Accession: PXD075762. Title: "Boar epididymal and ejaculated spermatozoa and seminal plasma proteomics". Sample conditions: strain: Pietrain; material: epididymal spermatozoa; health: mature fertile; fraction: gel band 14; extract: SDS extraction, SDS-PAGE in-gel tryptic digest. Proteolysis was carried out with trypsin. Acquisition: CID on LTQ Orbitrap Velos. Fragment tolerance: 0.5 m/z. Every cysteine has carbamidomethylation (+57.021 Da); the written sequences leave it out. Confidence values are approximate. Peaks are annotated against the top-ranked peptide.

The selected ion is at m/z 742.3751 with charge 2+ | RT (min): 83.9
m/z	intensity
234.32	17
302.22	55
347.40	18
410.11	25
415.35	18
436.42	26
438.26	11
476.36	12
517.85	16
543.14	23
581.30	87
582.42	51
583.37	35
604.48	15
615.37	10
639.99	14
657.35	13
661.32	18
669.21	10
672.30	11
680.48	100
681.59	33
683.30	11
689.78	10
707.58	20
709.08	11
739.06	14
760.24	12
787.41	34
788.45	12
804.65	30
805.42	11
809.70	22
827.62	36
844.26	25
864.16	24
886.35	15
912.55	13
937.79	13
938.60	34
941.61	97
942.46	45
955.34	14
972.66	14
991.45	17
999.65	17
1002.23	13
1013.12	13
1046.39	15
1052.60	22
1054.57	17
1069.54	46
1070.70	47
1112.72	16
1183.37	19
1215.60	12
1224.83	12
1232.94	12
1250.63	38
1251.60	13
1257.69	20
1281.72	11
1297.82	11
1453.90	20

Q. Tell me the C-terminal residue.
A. Lysine, K.

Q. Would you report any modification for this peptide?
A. No reportable modification.

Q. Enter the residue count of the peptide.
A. Its length is 13 residues.

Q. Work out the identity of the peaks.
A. 234.32 = y2+, 302.22 = b3+, 347.40 = y3+, 415.35 = b4+, 476.36 = y4-H2O+, 543.14 = b5+, 581.30 = y5+, 657.35 = b6+, 680.48 = y6+, 681.59 = y6+ M+1, 787.41 = b7-NH3+, 788.45 = b7-NH3+ M+1, 804.65 = b7+, 827.62 = y7+, 886.35 = b8-NH3+, 941.61 = y8+, 942.46 = y8+ M+1, 1052.60 = y9-NH3+, 1069.54 = y9+, 1250.63 = b11+, 1251.60 = b11+ M+1, 1297.82 = y11+

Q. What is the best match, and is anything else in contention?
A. DADIQNFVSFISK [99%]

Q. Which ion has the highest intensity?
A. The peak at m/z 680.48 is y6+: the last 6 residues (VSFISK), charge 1+.

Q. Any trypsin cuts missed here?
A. There are none.